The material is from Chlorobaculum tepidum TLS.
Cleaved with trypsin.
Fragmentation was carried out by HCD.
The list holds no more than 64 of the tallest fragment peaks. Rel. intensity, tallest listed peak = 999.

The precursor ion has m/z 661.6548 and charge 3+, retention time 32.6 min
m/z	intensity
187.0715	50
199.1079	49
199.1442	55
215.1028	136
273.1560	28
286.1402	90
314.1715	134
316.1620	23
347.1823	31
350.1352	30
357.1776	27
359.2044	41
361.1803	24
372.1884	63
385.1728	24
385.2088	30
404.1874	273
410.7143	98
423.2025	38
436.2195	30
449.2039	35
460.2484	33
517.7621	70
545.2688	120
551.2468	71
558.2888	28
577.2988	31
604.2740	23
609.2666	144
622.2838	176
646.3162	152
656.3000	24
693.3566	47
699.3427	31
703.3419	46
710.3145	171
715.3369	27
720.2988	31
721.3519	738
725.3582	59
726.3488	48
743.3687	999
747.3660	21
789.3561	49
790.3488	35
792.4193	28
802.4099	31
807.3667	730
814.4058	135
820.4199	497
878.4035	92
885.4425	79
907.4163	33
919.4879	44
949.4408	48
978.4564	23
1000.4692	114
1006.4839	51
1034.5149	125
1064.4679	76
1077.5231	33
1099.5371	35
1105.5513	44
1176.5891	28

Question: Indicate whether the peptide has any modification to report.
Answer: Reportable modification: yes; oxidation on M18.

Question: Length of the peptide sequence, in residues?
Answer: Residue count: 19.

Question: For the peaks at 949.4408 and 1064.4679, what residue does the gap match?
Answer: Spacing 115.0271 -> aspartate (D), residue mass 115.0269.

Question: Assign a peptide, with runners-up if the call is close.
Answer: SGKYDAVVVDAAPTGETM[Oxidation]R (near certain, 99%)

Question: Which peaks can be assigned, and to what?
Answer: 187.0715: DA internal | 199.1079: PT internal | 199.1442: VV internal | 215.1028: VD internal | 273.1560: b3 | 286.1402: DAV internal | 314.1715: VVD internal | 350.1352: YDA internal | 357.1776: VDAA internal | 359.2044: y3-CH4SO | 361.1803: b7++ | 372.1884: y7-CH4SO++ | 385.1728: PTGE internal | 385.2088: DAVV internal | 404.1874: y7++ | 410.7143: b8++ | 423.2025: y3 | 436.2195: b4 | 449.2039: YDAV internal | 460.2484: b9++ | 517.7621: b10++ | 545.2688: y5-CH4SO | 551.2468: b5 | 604.2740: b6-H2O | 609.2666: y5 | 622.2838: b6 | 646.3162: y6-CH4SO | 693.3566: a7 | 703.3419: b7-H2O | 710.3145: y6 | 721.3519: b7 | 743.3687: y7-CH4SO | 789.3561: y7-H2O | 802.4099: b8-H2O | 807.3667: y7 | 814.4058: y8-CH4SO | 820.4199: b8 | 878.4035: y8 | 885.4425: y9-CH4SO | 919.4879: b9 | 949.4408: y9 | 1000.4692: y10-CH4SO | 1034.5149: b10 | 1064.4679: y10 | 1099.5371: y11-CH4SO | 1105.5513: b11 | 1176.5891: b12

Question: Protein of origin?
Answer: arsenite-transporting ATPase (CT1939, Q8KB52), residues 122 to 140.

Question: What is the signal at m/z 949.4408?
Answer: m/z 949.4408: y9, the last 9 residues (AAPTGETMR), charge 1+.

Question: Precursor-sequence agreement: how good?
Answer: The m/z should be 661.6544 in theory, so the error is +0.5 ppm.

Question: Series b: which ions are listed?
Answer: b3, b4, b5, b6, b7, b8, b9, b10, b11 and b12.